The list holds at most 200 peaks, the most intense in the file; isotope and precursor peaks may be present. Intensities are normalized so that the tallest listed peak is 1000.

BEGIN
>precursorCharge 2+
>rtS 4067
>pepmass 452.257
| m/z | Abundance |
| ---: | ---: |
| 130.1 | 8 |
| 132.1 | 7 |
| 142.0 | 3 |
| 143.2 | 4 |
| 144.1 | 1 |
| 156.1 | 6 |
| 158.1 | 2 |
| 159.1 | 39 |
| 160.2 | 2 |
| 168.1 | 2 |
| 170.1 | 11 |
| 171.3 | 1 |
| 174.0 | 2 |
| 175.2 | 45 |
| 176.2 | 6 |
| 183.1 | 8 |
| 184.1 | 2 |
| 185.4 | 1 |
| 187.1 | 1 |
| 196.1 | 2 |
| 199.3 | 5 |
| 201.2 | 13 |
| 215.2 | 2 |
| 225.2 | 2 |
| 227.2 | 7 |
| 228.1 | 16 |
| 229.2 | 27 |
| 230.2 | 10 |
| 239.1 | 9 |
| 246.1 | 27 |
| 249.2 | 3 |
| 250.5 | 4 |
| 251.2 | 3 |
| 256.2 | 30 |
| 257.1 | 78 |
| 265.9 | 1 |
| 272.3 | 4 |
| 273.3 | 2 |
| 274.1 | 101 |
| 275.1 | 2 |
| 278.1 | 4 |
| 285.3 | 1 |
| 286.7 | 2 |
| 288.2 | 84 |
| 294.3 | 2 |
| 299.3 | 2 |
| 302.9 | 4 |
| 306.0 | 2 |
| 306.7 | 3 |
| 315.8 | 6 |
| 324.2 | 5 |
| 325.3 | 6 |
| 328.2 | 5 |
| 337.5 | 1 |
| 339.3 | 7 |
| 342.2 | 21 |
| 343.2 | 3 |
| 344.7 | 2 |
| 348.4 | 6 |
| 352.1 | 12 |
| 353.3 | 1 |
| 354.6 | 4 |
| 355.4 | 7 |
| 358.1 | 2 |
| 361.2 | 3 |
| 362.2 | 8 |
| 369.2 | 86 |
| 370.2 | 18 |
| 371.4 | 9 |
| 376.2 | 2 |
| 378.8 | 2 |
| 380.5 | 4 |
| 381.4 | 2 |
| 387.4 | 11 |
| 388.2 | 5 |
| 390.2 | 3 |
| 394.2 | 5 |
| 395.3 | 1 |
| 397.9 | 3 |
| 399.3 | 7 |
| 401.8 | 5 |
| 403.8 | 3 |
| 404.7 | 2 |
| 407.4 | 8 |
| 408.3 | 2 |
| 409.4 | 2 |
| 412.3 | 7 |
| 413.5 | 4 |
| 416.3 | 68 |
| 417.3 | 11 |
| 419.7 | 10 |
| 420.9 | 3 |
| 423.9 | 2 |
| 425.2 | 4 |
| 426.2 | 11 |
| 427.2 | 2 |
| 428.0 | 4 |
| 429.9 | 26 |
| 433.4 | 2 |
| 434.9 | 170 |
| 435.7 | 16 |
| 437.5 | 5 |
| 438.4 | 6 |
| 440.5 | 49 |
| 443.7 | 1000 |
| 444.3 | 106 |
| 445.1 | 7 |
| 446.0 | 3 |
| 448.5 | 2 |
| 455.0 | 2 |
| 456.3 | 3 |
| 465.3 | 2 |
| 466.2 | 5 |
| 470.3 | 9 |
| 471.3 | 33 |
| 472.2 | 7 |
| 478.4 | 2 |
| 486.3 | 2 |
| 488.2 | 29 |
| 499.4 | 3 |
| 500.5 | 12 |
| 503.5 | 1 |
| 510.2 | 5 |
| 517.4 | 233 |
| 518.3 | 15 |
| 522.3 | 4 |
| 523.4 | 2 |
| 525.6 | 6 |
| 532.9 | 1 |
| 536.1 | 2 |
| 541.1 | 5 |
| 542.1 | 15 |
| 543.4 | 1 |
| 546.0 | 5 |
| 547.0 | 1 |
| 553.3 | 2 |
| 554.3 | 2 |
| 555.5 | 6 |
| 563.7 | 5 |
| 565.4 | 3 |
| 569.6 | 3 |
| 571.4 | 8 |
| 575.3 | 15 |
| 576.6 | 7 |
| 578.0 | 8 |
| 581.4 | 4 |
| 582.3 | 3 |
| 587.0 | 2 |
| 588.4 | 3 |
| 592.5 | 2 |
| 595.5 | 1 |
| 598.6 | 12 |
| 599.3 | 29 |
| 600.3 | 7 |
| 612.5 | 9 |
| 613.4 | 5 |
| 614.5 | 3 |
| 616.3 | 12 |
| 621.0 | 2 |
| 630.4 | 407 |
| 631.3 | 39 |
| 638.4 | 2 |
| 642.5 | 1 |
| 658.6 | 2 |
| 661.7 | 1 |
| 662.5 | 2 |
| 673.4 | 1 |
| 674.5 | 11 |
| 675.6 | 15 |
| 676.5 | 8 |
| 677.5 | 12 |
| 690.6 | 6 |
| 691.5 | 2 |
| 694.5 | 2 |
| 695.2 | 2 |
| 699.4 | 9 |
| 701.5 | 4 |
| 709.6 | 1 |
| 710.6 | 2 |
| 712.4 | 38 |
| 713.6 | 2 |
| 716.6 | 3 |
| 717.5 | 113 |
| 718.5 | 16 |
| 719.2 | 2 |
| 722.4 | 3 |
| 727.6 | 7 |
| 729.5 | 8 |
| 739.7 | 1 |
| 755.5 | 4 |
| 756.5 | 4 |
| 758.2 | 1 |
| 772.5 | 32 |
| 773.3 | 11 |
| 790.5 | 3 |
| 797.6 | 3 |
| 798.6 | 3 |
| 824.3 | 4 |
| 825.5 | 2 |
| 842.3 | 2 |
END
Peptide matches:
- WSITQLR (prob. 65%)
- WSITQIR (prob. 35%)
Neutral mass: 902.499 Da
Fragment annotation (first sequence): 175.2: y1, 246.1: a2, 256.2: b2-H2O, 257.1: b2-NH3, 274.1: b2, 288.2: y2, 369.2: b3-H2O, 370.2: b3-H2O iso1, 416.3: y3, 417.3: y3 iso1, 443.7: parent-H2O++, 488.2: b4, 517.4: y4, 518.3: y4 iso1, 599.3: b5-NH3, 600.3: b5-NH3 iso1, 630.4: y5, 631.3: y5 iso1, 712.4: b6-NH3, 717.5: y6, 718.5: y6 iso1

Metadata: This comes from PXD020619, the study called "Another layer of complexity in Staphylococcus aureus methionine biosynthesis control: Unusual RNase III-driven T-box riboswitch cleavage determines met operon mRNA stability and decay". The sample material stems from Staphylococcus aureus subsp. aureus str. Newman. Conditions of this sample: strain: Newman; material: cells; medium: chemically defined medium without methionine; treatment: methionine addition after methionine deprivation; dose: 10 mM methionine; time: 240 min after methionine addition; method: Orbitrap Elite, label-free. The peptides result from digestion with trypsin. MS2 fragmentation method: CID. MS2 resolution: low (0.5 m/z tolerance).